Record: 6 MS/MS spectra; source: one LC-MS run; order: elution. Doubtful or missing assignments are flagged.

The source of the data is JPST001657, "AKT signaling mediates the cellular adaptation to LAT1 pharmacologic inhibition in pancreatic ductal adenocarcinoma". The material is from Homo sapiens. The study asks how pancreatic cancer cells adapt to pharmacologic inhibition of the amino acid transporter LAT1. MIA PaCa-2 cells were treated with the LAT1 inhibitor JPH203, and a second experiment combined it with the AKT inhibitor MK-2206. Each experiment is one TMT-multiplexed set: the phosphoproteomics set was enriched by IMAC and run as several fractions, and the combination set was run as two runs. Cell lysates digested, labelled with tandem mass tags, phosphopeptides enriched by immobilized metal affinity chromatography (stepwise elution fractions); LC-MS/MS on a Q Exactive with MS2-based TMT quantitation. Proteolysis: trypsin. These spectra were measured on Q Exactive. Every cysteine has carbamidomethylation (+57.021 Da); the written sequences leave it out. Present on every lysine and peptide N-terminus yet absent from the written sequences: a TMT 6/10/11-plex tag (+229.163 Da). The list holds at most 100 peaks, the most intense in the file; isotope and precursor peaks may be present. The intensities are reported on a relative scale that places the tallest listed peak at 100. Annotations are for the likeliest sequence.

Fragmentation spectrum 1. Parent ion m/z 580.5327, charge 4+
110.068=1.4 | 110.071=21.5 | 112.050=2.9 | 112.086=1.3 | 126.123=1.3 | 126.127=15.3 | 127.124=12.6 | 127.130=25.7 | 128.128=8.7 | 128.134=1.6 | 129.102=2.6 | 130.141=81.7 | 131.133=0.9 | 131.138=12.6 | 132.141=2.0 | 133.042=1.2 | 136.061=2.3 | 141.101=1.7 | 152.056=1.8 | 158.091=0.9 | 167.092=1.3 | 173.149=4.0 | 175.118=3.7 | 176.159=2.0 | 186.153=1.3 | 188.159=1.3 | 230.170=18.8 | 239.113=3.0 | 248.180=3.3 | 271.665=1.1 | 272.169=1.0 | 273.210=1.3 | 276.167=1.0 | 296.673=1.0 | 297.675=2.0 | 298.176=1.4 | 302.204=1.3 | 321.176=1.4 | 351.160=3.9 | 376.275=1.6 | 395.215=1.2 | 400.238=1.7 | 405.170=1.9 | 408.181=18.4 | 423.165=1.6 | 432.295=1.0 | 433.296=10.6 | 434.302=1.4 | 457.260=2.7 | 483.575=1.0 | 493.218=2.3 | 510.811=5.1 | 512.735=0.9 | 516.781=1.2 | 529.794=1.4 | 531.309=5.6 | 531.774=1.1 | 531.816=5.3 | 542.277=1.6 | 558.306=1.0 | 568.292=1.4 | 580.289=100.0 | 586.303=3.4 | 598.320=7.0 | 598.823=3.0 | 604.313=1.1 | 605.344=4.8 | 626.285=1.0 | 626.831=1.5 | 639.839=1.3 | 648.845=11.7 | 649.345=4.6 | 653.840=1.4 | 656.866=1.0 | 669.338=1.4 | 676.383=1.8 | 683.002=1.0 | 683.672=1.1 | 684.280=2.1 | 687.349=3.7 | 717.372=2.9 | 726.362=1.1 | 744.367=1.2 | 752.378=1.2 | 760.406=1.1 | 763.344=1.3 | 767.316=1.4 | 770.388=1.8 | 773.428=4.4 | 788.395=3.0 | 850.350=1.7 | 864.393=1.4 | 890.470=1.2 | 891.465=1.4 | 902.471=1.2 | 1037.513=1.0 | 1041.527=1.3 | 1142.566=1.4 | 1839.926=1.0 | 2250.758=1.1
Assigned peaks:
376.275 → y1 +K
433.296 → y2 +G
605.344 → y4 +GD
676.383 → y5 +A
773.428 → y6 +P
902.471 → y7 +E
529.794 → y8^2 +R
598.320 → y9^2 +H
648.845 → y10^2 +T
717.372 → y11^2 +H
684.280 → b4
639.839 → y10-18^2
400.238 → b2-98
457.260 → b3-98
586.303 → b4-98
687.349 → b5-98
767.316 → b5-18
788.395 → b6-98
395.215 → int THR
110.071 → immonium H
112.086 → immonium R-17
230.170 → intact tag
126.123 → reporter
126.127 → reporter
127.124 → reporter
127.130 → reporter
128.128 → reporter
128.134 → reporter
130.141 → reporter
131.133 → reporter
131.138 → reporter
132.141 → reporter isotope
434.302 → y2 isotope
598.823 → y9^2 isotope
649.345 → y10^2 isotope
Putative peptide: TS[Phospho]GETTHTHREPAGDGK
Conf.: weak, 50%
Runners-up: T[Phospho]SGETTHTHREPAGDGK (weak, 50%)
These differ only in where the modification sits.

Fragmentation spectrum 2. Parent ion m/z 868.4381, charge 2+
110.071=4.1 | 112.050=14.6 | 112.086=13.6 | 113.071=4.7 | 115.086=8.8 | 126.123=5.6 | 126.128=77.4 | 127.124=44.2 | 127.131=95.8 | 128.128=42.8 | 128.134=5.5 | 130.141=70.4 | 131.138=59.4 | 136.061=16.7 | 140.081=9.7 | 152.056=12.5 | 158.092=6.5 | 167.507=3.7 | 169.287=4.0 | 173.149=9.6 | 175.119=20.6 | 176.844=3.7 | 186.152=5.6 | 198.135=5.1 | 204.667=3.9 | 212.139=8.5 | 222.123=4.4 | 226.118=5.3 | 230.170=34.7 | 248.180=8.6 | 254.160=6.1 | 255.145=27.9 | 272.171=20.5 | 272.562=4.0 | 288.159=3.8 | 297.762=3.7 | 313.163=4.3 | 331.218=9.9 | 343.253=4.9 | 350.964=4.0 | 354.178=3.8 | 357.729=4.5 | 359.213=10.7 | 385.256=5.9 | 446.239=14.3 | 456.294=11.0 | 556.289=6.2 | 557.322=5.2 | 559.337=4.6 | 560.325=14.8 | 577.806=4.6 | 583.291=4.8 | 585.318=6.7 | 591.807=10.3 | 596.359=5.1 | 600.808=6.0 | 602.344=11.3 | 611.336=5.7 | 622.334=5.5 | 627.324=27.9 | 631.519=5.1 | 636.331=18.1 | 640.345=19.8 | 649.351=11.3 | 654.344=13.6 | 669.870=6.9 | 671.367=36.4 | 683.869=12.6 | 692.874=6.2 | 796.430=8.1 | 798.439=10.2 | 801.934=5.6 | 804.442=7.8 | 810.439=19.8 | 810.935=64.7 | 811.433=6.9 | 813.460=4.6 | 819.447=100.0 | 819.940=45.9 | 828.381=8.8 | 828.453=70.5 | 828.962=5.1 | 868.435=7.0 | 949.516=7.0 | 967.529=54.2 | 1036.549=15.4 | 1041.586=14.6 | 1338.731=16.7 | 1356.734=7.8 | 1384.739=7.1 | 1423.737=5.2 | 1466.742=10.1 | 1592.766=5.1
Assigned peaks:
175.119 → y1 +R
272.171 → y2 +P
385.256 → y3 +L
456.294 → y4 +A
967.529 → y9
359.213 → b1 +E
446.239 → b2 +S
602.344 → b3 +R
158.092 → y1-17
254.160 → y2-18
255.145 → y2-17
949.516 → y9-18
1036.549 → y10-98
640.345 → y12-98^2
585.318 → b3-17
671.367 → b4-98
556.289 → b8-98^2
591.807 → b9-98^2
627.324 → b10-98^2
683.869 → b11-98^2
331.218 → a1
819.447 → prec-98^2
868.435 → prec^2
226.118 → int PQ
354.178 → int PQQ
112.086 → immonium R-17
230.170 → intact tag
126.123 → reporter
126.128 → reporter
127.124 → reporter
127.131 → reporter
128.128 → reporter
128.134 → reporter
130.141 → reporter
131.138 → reporter
Putative peptide: ESRS[Phospho]PQQSAALPR
Conf.: strong, 95%
Runners-up: nothing close

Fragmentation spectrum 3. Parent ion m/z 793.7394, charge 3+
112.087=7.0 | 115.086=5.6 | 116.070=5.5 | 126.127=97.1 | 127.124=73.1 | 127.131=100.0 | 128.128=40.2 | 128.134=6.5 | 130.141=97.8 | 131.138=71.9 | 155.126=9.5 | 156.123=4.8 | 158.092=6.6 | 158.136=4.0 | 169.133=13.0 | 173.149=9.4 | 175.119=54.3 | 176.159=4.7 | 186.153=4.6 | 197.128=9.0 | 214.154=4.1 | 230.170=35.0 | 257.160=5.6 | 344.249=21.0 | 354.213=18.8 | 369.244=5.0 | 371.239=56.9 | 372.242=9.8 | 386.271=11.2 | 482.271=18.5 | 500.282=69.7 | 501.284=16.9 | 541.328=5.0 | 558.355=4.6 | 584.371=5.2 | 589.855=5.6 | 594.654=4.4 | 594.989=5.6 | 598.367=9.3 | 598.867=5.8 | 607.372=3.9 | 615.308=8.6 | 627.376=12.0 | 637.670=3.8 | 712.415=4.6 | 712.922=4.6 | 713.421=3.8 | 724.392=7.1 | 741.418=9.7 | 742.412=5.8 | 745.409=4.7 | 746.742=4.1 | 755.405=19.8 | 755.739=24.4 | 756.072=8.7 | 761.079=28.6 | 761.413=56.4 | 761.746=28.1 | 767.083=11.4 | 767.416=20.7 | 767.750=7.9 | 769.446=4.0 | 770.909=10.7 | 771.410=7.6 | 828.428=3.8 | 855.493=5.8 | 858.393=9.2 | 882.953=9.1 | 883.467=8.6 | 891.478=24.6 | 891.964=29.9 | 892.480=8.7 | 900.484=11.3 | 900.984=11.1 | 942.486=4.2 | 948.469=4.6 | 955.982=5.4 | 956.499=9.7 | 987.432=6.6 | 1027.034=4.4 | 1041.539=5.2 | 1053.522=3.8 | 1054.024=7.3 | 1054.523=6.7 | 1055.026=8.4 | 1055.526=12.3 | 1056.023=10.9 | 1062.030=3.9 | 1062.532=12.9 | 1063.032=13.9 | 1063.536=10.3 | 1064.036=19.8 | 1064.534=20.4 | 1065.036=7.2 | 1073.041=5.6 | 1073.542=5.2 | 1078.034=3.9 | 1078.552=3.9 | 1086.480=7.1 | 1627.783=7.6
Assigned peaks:
175.119 → y1 +R
371.239 → y3 +PV
500.282 → y4 +E
615.308 → y5 +D
858.393 → y7 +NE
987.432 → y8 +E
770.909 → y11^2 +PKV
386.271 → b1 +R
558.355 → b3 +TA
761.413 → b9^2
882.953 → b11^2 +NE
1053.522 → b14^2 +DEP
158.092 → y1-17
257.160 → y2-17
354.213 → y3-17
482.271 → y4-18
541.328 → b3-17
627.376 → b4-98
741.418 → b5-98
598.367 → b7-98^2
769.446 → b10-98^2
891.478 → b12-98^2
761.079 → prec-98^3
169.133 → int PV-28
197.128 → int PV
112.087 → immonium R-17
230.170 → intact tag
126.127 → reporter
127.124 → reporter
127.131 → reporter
128.128 → reporter
128.134 → reporter
130.141 → reporter
131.138 → reporter
372.242 → y3 isotope
501.284 → y4 isotope
598.867 → b7-98^2 isotope
771.410 → y11^2 isotope
1054.024 → b14^2 isotope
1054.523 → b14^2 2nd isotope
1055.026 → b14^2 3rd isotope
Putative peptide: RTAS[Phospho]NPKVENEDEPVR
Conf.: very strong, 98%
Runners-up: nothing close

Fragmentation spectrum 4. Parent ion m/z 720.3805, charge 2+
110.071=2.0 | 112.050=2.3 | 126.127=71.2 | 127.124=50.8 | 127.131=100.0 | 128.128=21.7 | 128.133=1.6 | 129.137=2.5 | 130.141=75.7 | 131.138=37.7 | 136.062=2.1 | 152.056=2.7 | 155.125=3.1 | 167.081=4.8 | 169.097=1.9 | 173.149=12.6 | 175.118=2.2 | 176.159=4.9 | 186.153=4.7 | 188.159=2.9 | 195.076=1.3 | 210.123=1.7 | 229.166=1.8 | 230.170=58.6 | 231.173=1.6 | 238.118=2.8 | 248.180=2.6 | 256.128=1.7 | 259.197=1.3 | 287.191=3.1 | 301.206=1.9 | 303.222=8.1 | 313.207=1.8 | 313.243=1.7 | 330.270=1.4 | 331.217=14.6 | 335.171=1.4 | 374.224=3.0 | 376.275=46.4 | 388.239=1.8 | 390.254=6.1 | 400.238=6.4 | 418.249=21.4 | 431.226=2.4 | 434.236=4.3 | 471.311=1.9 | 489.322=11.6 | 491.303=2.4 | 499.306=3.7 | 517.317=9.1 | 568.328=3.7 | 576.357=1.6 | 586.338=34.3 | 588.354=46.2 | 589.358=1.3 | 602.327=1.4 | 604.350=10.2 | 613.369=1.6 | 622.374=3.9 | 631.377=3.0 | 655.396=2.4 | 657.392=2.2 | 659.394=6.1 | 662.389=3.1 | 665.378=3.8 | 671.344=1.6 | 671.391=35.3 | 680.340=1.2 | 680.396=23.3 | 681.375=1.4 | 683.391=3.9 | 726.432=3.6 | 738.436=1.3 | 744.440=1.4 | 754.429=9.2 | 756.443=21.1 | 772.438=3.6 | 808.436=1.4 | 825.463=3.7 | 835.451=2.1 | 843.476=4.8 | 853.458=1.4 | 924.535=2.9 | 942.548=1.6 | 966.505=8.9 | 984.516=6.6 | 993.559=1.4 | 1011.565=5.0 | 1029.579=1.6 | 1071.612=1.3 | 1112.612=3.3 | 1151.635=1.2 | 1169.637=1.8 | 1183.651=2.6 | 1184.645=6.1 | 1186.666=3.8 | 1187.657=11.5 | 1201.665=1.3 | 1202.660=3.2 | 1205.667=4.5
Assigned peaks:
376.275 → y1 +K
491.303 → y2 +D
588.354 → y3 +P
659.394 → y4 +A
756.443 → y5 +P
331.217 → b1 +T
418.249 → b2 +S
517.317 → b3 +V
738.436 → y5-18
825.463 → y6-98
924.535 → y7-98
1011.565 → y8-98
400.238 → b2-18
499.306 → b3-18
586.338 → b4-98
683.391 → b5-98
754.429 → b6-98
966.505 → b8-98
303.222 → a1
390.254 → a2
489.322 → a3
671.391 → prec-98^2
169.097 → int PA
230.170 → intact tag
126.127 → reporter
127.124 → reporter
127.131 → reporter
128.128 → reporter
128.133 → reporter
129.137 → reporter
130.141 → reporter
131.138 → reporter
231.173 → intact tag isotope
589.358 → y3 isotope
Putative peptide: TSVS[Phospho]PAPDK
Conf.: very strong, 99%
Runners-up: nothing close

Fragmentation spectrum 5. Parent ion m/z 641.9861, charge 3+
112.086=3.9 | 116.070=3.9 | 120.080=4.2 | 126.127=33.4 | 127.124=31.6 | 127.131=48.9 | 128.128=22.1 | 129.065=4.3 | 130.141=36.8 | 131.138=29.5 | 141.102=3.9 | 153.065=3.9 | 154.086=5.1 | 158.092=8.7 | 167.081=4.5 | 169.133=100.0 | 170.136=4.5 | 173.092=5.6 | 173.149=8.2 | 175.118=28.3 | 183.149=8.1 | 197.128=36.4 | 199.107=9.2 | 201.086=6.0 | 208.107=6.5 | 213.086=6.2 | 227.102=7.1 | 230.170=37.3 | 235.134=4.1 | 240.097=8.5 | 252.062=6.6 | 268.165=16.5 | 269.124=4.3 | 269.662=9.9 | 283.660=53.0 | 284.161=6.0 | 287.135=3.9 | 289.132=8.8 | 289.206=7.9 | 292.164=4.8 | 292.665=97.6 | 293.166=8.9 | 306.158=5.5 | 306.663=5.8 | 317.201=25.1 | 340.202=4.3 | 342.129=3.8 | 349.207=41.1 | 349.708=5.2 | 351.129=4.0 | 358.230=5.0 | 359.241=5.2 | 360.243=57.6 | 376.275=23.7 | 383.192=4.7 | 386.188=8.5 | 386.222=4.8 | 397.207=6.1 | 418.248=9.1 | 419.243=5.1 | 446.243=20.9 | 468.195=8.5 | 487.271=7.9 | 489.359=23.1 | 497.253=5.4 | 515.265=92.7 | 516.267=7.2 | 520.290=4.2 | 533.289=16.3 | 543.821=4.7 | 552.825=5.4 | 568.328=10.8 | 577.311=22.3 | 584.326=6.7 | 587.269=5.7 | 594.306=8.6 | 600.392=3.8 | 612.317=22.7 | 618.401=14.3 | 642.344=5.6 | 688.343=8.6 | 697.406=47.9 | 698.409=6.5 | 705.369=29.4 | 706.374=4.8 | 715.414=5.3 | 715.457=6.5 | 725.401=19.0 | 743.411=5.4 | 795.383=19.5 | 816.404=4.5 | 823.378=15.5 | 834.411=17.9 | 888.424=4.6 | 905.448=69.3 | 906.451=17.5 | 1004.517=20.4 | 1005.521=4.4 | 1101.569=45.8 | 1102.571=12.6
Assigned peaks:
175.118 → y1 +R
306.158 → y2 +M
419.243 → y3 +L
520.290 → y4 +T
577.311 → y5 +G
705.369 → y6 +Q
834.411 → y7 +E
905.448 → y8 +A
1004.517 → y9 +V
1101.569 → y10 +P
317.201 → b1 +S
446.243 → b2 +E
823.378 → b5 +S[Phospho]PI
158.092 → y1-17
289.132 → y2-17
688.343 → y6-17
816.404 → y7-18
888.424 → y8-17
515.265 → b3-98
612.317 → b4-98
725.401 → b5-98
289.206 → a1
418.248 → a2
795.383 → a5
268.165 → int PVA
269.124 → int QGT-18
287.135 → int QGT
397.207 → int PVAE
112.086 → immonium R-17
230.170 → intact tag
126.127 → reporter
127.124 → reporter
127.131 → reporter
128.128 → reporter
130.141 → reporter
131.138 → reporter
516.267 → b3-98 isotope
706.374 → y6 isotope
906.451 → y8 isotope
1005.521 → y9 isotope
1102.571 → y10 isotope
Putative peptide: SES[Phospho]PIPVAEQGTLMR
Conf.: very strong, 99%
Runners-up: nothing close

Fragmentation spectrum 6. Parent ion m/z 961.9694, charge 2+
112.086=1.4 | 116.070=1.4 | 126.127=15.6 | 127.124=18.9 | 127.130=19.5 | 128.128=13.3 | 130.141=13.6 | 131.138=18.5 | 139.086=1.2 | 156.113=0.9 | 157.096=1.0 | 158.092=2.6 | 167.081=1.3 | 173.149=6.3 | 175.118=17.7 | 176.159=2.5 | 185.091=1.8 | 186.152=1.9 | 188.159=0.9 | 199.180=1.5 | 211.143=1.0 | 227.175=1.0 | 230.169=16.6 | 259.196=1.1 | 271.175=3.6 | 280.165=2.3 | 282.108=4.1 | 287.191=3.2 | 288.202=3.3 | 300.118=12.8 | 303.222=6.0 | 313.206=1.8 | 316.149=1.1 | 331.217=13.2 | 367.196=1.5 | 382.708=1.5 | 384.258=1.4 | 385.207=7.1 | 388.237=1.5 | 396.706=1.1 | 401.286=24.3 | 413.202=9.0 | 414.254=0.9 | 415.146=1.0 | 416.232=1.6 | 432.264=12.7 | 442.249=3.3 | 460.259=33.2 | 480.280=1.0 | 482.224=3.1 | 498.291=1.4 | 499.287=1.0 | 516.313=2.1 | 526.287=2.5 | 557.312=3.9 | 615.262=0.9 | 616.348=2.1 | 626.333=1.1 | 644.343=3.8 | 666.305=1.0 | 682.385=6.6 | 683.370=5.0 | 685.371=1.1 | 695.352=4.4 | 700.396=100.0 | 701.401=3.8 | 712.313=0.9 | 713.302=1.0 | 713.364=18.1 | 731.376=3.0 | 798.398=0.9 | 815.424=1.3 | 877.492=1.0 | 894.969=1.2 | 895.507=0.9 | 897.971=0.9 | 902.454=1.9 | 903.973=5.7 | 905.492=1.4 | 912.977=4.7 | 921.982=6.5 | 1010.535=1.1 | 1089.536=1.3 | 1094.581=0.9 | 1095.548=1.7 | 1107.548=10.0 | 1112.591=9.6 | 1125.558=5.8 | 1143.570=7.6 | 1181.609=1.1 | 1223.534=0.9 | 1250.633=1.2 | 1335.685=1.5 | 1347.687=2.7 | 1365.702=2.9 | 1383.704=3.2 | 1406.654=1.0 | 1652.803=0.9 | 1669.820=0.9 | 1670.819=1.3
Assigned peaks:
175.118 → y1 +R
288.202 → y2 +I
401.286 → y3 +I
516.313 → y4 +D
700.396 → y6 +PS
815.424 → y7 +D
902.454 → y8 +S
1112.591 → y10 +PL
331.217 → b1 +T
460.259 → b2 +E
557.312 → b3 +P
644.343 → b4 +S
1223.534 → b9
158.092 → y1-17
271.175 → y2-17
384.258 → y3-17
499.287 → y4-17
682.385 → y6-18
683.370 → y6-17
798.398 → y7-17
1094.581 → y10-18
1181.609 → y11-98
1365.702 → y13-98
442.249 → b2-18
626.333 → b4-18
713.364 → b5-98
1010.535 → b8-98
1125.558 → b9-98
303.222 → a1
432.264 → a2
616.348 → a4
912.977 → prec-98^2
157.096 → int PS-28
167.081 → int PS-18
185.091 → int PS
199.180 → int II-28
211.143 → int PL
227.175 → int II
282.108 → int SDP-18
300.118 → int SDP
316.149 → int LSD
413.202 → int PLSD
415.146 → int DPSD
526.287 → int PSDII
112.086 → immonium R-17
230.169 → intact tag
126.127 → reporter
127.124 → reporter
127.130 → reporter
128.128 → reporter
130.141 → reporter
131.138 → reporter
701.401 → y6 isotope
Putative peptide: TEPSS[Phospho]PLSDPSDIIR
Conf.: very strong, 98%
Runners-up: nothing close